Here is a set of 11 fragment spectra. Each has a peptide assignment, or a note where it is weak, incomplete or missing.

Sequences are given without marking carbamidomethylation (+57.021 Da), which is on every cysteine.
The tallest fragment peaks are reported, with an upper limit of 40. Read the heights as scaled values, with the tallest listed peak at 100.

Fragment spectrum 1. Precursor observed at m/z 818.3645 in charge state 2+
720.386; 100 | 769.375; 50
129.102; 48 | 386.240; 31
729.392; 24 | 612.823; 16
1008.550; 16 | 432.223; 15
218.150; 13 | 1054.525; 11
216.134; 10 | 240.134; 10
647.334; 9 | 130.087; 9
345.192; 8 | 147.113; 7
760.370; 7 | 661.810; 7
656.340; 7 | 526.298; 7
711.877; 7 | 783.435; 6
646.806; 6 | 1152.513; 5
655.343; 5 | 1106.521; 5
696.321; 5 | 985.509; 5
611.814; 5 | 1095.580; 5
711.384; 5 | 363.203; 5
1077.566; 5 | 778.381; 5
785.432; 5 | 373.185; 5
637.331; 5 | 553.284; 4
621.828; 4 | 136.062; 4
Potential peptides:
1. SKFS(+79.97)PQKEAS(+79.97)PAAK: 0.90
2. S(+79.97)KFSPQKEAS(+79.97)PAAK: 0.05
Too few site-determining ions to place the modification firmly.
Precursor mass error: +2.3 ppm
Peaks accounted for for the leading candidate: 129.102 = y1-H2O | 130.087 = y1-NH3 | 147.113 = y1 | 216.134 = b2 | 218.150 = y2 | 240.134 = internal PAA | 345.192 = b3-H2O | 363.203 = b3 | 386.240 = y4 | 432.223 = b4-H3PO4 | 526.298 = y6-H3PO4 | 655.343 = y7-H3PO4 | 661.810 = y12-H3PO4²⁺ | 696.321 = b13-H3PO4²⁺ | 769.375 = prec-H3PO4²⁺ | 783.435 = y8-H3PO4 | 785.432 = b7-H3PO4 | 985.509 = b9-H3PO4 | 1008.550 = y10-H3PO4 | 1106.521 = y10 | 1152.513 = b10-H3PO4

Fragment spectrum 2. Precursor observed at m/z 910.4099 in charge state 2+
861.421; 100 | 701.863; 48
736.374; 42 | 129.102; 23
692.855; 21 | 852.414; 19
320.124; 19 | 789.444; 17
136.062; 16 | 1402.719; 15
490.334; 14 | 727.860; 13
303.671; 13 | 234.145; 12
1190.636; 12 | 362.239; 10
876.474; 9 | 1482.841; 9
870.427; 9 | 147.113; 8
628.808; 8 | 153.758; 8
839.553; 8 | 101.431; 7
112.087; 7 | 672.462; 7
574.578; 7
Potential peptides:
1. SYS(+79.97)PDGKESPSDKKSK: 0.98
Precursor mass error: +0.9 ppm
Peaks accounted for: 129.102 = y1-H2O | 147.113 = y1 | 234.145 = y2 | 320.124 = b3-H3PO4 | 362.239 = y3 | 490.334 = y4 | 692.855 = y13-H2O²⁺ | 701.863 = y13²⁺ | 736.374 = y14-H3PO4²⁺ | 789.444 = y7 | 861.421 = prec-H3PO4²⁺ | 876.474 = y8 | 1190.636 = y11 | 1402.719 = y13

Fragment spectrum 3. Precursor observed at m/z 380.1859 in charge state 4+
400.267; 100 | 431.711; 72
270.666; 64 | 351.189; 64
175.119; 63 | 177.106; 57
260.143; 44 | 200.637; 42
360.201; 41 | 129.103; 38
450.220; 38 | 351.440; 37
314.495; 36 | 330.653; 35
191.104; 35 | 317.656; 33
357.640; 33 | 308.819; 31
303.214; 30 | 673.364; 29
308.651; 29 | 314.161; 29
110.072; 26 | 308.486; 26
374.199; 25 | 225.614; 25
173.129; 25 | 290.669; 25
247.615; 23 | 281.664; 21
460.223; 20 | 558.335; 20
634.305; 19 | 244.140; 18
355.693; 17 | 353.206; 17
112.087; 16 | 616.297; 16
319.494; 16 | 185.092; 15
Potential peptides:
1. RSHS(+79.97)PSIDGTPKR: 0.90
Precursor mass error: -0.2 ppm
Peaks accounted for: 110.072 = immonium H | 112.087 = immonium R-NH3 | 175.119 = y1 | 185.092 = internal PS | 191.104 = b3²⁺ | 200.637 = y3²⁺ | 225.614 = b4-H3PO4²⁺ | 244.140 = b2 | 270.666 = y5-H2O²⁺ | 303.214 = y2 | 317.656 = b6-H3PO4²⁺ | 353.206 = a3 | 355.693 = prec-H3PO4⁴⁺ | 357.640 = b6-H2O²⁺ | 374.199 = b7-H3PO4²⁺ | 400.267 = y3 | 431.711 = b8-H3PO4²⁺ | 450.220 = b4-H3PO4 | 460.223 = b9-H3PO4²⁺ | 558.335 = y5 | 634.305 = b6-H3PO4 | 673.364 = y6

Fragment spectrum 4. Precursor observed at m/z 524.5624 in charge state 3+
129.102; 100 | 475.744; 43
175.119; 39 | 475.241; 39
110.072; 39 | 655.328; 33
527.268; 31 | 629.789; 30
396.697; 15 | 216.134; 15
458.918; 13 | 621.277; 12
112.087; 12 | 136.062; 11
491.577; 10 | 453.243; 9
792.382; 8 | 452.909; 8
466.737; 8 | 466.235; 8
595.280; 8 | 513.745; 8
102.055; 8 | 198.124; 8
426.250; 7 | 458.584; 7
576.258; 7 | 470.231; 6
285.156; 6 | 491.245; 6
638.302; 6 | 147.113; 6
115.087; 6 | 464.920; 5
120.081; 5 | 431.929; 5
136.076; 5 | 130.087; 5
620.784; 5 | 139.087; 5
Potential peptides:
1. SKS(+79.97)YSFHQSQHR: 0.95
Precursor mass error: -1.5 ppm
Peaks accounted for: 110.072 = immonium H | 112.087 = immonium R-NH3 | 120.081 = immonium F | 136.076 = immonium Y | 175.119 = y1 | 198.124 = b2-H2O | 216.134 = b2 | 285.156 = b3-H3PO4 | 396.697 = y6²⁺ | 470.231 = y7²⁺ | 513.745 = y8²⁺ | 527.268 = y4 | 595.280 = y9²⁺ | 629.789 = y10-H3PO4²⁺ | 638.302 = y5-NH3 | 655.328 = y5 | 792.382 = y6

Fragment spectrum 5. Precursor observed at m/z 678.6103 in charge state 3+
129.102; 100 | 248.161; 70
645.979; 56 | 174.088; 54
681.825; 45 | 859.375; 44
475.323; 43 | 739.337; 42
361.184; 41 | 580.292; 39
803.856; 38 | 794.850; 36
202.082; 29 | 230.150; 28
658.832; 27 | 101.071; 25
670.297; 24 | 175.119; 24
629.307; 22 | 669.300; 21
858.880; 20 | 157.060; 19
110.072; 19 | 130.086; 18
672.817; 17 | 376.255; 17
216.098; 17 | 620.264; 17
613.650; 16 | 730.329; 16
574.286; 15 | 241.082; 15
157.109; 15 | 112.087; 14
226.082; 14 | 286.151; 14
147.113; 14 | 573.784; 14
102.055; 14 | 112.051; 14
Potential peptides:
1. NSQEDSEDS(+79.97)EDKDVKTK: 0.80
2. NSQEDS(+79.97)EDSEDKDVKTK: 0.20
Too few site-determining ions to place the modification firmly.
Peaks accounted for for the leading candidate: 101.071 = immonium Q | 102.055 = immonium E | 129.102 = y1-H2O | 130.086 = y1-NH3 | 147.113 = y1 | 174.088 = a2 | 202.082 = b2 | 230.150 = y2-H2O | 248.161 = y2 | 376.255 = y3 | 475.323 = y4 | 573.784 = y10-H3PO4²⁺ | 574.286 = y10-H3PO4²⁺ 13C | 681.825 = y12-H3PO4²⁺ | 739.337 = y13-H3PO4²⁺ | 803.856 = y14-H3PO4²⁺

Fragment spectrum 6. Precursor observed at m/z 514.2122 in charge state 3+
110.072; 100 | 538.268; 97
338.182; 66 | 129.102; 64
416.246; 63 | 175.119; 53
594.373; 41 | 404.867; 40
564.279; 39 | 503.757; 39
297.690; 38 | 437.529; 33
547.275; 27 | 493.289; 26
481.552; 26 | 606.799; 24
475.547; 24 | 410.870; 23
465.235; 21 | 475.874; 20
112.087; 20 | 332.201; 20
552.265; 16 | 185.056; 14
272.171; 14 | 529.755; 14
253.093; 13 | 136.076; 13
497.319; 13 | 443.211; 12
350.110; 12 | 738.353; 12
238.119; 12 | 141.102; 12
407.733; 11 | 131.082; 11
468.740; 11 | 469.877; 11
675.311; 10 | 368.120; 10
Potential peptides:
1. DDHS(+79.97)ASRQPEYR: 0.95
Precursor mass error: +2.9 ppm
Peaks accounted for: 110.072 = immonium H | 112.087 = immonium R-NH3 | 136.076 = immonium Y | 175.119 = y1 | 253.093 = internal DH | 338.182 = y2 | 350.110 = b3-H2O | 368.120 = b3 | 437.529 = y10³⁺ | 475.874 = y11³⁺ | 481.552 = prec-H3PO4³⁺ | 503.757 = y8²⁺ | 538.268 = y9-H3PO4²⁺ | 564.279 = y4 | 606.799 = y10-H3PO4²⁺ | 675.311 = y5-NH3

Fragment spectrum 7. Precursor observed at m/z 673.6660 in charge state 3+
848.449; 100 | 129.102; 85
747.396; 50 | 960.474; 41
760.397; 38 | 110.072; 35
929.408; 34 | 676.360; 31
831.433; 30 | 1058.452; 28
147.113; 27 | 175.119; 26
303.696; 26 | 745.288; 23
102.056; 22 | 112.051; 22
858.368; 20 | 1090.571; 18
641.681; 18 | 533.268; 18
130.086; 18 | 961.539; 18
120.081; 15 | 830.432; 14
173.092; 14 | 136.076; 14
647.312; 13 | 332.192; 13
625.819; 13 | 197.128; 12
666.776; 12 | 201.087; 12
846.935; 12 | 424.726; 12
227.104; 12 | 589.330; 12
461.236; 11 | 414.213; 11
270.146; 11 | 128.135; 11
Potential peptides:
1. KTGS(+79.97)YGALAEITASKEGQK: 0.75
2. KT(+79.97)GSYGALAEITASKEGQK: 0.25
Too few site-determining ions to place the modification firmly.
Peaks accounted for for the leading candidate: 102.056 = immonium E | 129.102 = y1-H2O | 130.086 = y1-NH3 | 136.076 = immonium Y | 147.113 = y1 | 173.092 = internal TA | 201.087 = internal AE | 270.146 = b3-NH3 | 332.192 = y3 | 424.726 = y8²⁺ | 461.236 = y4 | 589.330 = y5 | 647.312 = b7-H3PO4 | 676.360 = y6 | 745.288 = b7 | 747.396 = y7 | 760.397 = b8-H3PO4 | 830.432 = y8-H2O | 831.433 = b9-H3PO4 | 848.449 = y8 | 858.368 = b8 | 929.408 = b9 | 960.474 = b10-H3PO4 | 961.539 = y9 | 1058.452 = b10 | 1090.571 = y10

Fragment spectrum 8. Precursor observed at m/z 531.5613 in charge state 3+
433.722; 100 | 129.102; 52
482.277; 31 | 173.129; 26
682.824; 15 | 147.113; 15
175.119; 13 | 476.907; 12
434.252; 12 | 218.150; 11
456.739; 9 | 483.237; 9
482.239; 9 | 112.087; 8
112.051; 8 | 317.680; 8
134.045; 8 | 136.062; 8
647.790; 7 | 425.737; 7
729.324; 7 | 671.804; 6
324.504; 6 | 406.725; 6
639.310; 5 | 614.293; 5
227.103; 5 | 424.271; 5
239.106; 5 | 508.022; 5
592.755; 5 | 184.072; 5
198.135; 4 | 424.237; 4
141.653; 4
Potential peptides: no reliable match

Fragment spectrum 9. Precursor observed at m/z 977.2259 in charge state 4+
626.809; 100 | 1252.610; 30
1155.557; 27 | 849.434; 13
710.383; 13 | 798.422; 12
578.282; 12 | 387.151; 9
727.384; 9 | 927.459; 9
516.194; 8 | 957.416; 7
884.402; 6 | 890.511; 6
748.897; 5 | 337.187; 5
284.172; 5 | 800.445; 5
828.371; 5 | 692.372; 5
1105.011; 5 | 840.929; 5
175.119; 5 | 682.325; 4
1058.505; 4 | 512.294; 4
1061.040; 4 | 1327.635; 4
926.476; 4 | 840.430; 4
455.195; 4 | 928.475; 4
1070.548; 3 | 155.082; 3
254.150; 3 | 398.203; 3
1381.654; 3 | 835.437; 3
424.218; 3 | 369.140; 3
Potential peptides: none found

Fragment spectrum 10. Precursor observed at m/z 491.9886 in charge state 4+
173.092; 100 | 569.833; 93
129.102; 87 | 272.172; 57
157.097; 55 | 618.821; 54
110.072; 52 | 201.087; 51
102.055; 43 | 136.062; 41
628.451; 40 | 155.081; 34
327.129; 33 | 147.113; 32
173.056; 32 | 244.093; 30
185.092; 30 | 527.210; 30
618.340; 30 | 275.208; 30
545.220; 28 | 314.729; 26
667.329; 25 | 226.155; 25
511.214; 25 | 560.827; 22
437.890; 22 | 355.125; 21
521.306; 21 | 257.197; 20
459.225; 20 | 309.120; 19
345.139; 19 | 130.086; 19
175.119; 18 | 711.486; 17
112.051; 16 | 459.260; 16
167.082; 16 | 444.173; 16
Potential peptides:
1. AEDGATPSPSNET(+79.97)PKKKK: 0.90
2. AEDGATPSPS(+79.97)NETPKKKK: 0.10
Too few site-determining ions to place the modification firmly.
Precursor mass error: +0.0 ppm
Peaks accounted for for the leading candidate: 102.055 = immonium E | 129.102 = y1-H2O | 130.086 = y1-NH3 | 147.113 = y1 | 157.097 = internal PS-CO | 167.082 = internal PS-H2O | 173.056 = internal DG | 173.092 = a2 | 185.092 = internal PS | 201.087 = b2 | 226.155 = internal PK | 244.093 = internal NE | 257.197 = y2-H2O | 275.208 = y2 | 314.729 = y5²⁺ | 345.139 = internal DGAT | 355.125 = b4-H2O | 444.173 = b5 | 521.306 = y9-H3PO4²⁺ | 527.210 = b6-H2O | 545.220 = b6 | 569.833 = y10-H3PO4²⁺ | 618.821 = y10²⁺ | 628.451 = y5 | 711.486 = y6-H3PO4

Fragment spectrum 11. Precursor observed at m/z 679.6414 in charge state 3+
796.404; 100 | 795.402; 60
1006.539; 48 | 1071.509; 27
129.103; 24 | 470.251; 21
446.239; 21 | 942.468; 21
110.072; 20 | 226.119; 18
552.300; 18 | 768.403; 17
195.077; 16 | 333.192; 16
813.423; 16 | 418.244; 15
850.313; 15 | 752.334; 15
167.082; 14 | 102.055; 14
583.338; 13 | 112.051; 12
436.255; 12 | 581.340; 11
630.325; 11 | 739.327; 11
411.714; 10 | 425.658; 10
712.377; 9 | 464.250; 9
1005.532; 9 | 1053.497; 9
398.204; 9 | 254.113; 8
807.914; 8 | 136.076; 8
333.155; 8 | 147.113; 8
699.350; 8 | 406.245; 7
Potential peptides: no peptide assigned

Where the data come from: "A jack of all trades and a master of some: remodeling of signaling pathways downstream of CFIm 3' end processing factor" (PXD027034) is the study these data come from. The sample analysed here came from Homo sapiens. Instrument: Q Exactive HF.